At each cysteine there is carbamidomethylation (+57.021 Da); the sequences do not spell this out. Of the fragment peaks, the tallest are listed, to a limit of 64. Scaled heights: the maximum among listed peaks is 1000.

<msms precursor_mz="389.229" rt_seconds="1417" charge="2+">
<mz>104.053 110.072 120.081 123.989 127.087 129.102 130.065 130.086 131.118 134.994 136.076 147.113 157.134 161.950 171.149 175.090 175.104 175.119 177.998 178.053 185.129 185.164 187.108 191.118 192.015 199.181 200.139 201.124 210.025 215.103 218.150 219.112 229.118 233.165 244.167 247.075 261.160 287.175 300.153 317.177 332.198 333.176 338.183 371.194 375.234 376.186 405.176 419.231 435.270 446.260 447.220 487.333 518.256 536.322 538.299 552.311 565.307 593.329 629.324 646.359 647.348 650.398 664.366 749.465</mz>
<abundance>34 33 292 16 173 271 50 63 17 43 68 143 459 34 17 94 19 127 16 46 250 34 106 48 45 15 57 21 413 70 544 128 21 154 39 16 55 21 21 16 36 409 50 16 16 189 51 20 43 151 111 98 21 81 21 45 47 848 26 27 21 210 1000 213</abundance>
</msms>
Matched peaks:
ion	m/z
y1	147.11
y2	218.15
y3	333.18
y4	446.26
y5	593.33
y6	664.37
b2	185.13
b3	332.20
y1-H2O	129.10
y1-NH3	130.09
y2-H2O	200.14
y2-NH3	201.12
y6-H2O	646.36
a2	157.13
AF-CO internal	191.12
AF internal	219.11
ID internal	229.12
FI-CO internal	233.17
FI internal	261.16
IDA internal	300.15
FID internal	376.19
AFID internal	447.22
imm(F)	120.08
Likeliest peptide: IAFIDAK [99%]
Chemical formula: C37H60N8O10
Taxon: Acanthamoeba castellanii

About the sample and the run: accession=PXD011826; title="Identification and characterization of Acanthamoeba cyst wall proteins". Taxonomy: Acanthamoeba castellanii str. Neff. Conditions of this sample: strain: Neff; material: purified mature cyst walls. Enzyme used for proteolysis: trypsin.